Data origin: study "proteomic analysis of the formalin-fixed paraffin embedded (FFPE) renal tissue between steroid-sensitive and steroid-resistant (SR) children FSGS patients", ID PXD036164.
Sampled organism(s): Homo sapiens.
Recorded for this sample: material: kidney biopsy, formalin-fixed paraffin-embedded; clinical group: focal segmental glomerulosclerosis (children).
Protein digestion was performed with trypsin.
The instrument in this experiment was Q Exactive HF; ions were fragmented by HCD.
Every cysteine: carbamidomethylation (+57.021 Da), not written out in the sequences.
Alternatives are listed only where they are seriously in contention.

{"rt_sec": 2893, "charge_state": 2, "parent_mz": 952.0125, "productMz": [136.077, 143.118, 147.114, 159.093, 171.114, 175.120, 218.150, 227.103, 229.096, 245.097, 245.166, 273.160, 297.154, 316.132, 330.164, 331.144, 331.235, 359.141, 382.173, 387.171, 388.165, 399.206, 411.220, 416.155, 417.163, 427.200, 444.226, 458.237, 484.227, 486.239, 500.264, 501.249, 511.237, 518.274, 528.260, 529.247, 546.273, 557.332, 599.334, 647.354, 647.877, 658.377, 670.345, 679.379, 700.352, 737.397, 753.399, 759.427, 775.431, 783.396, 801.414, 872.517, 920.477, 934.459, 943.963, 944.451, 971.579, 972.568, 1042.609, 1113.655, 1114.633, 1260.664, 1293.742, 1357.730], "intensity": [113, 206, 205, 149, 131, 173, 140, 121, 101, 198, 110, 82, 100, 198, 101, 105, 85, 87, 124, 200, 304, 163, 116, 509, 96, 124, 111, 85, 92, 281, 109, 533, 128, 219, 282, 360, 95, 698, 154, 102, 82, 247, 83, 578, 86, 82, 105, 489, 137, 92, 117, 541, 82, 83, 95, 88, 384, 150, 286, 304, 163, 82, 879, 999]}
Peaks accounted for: 1357.730 y13, 1293.742 y13-CH4SO, 557.332 y5, 679.379 y13²⁺, 872.517 y8, 759.427 y7, 971.579 y9, 529.247 b6-NH3, 1113.655 y11, 1042.609 y10, 528.260 b6-H2O, 486.239 internal PM(+15.99)AAV, 658.377 y6, 518.274 a6, 143.118 a2, 147.114 y1, 387.171 internal PM(+15.99)AA, 245.097 internal PM(+15.99), 316.132 internal PM(+15.99)A, 399.206 b5, 218.150 y2, 171.114 b2, 382.173 b5-NH3, 227.103 internal PE, 546.273 b6, 331.235 y3, 1260.664 y12
ID: GIGNGFPM(+15.99)AAVITTPEIAK
Certainty: 0.99
Explained intensity: 63% | Bonds covered: 14 of 18 | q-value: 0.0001 | Source protein: Alanine--glyoxylate aminotransferase 2, mitochondrial (AGXT2, Q9BYV1) | Observed mass: 1902.010 Da